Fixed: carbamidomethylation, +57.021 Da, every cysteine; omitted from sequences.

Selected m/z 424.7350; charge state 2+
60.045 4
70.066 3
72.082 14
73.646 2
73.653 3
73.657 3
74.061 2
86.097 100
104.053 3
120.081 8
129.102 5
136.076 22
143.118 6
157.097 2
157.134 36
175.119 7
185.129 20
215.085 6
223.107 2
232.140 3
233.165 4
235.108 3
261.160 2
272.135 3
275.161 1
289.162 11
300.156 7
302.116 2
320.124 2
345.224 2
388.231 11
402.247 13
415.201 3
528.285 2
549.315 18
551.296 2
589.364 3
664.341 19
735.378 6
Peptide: LADFGLGR
Certainty: 99%
Calculated mass: 847.4552 Da; Share of listed intensity explained: 67%; Taxon: Nematostella vectensis; Residues the ladder does not order: none
Fragment annotation: 86.097 (imm. L/I), 120.081 (imm. F), 157.134 (a2), 175.119 (y1), 185.129 (b2), 232.140 (y2), 275.161 (y5^2+), 300.156 (b3), 320.124 (int. DFG), 345.224 (y3), 402.247 (y4), 549.315 (y5), 664.341 (y6), 735.378 (y7)

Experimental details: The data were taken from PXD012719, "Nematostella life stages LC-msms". The sample analysed here came from Nematostella vectensis. For digestion, trypsin was used. Instrument: Q Exactive; fragmentation: HCD.